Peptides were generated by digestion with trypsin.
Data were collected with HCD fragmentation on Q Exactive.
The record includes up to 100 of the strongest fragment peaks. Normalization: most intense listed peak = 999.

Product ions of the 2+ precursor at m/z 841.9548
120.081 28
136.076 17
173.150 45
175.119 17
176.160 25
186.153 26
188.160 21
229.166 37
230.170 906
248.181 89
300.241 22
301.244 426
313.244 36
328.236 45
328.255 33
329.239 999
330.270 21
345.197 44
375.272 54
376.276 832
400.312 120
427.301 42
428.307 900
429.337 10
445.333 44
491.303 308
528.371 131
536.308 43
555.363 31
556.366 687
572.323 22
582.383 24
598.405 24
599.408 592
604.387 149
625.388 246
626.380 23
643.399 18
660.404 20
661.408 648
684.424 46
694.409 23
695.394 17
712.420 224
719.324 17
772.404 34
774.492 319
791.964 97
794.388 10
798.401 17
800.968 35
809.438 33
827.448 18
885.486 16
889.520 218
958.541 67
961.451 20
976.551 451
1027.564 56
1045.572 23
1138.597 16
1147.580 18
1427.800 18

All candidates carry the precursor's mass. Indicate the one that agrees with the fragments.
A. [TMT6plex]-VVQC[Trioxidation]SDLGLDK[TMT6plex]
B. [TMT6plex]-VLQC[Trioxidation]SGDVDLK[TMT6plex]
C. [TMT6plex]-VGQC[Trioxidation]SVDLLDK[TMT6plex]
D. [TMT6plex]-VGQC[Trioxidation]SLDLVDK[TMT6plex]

A, sequence [TMT6plex]-VVQC[Trioxidation]SDLGLDK[TMT6plex]. Matched b and y ions: 11 for A, 3 for B, 4 for C and 3 for D.

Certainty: 0.90
Fragment annotation: 230.170 -> whole tag, 301.244 -> a1, 329.239 -> b1, 376.276 -> y1, 400.312 -> a2, 428.307 -> b2, 491.303 -> y2, 528.371 -> a3, 556.366 -> b3, 604.387 -> y3, 643.399 -> y4-H2O, 661.408 -> y4, 774.492 -> y5, 794.388 -> b5, 889.520 -> y6, 958.541 -> y7-H2O, 976.551 -> y7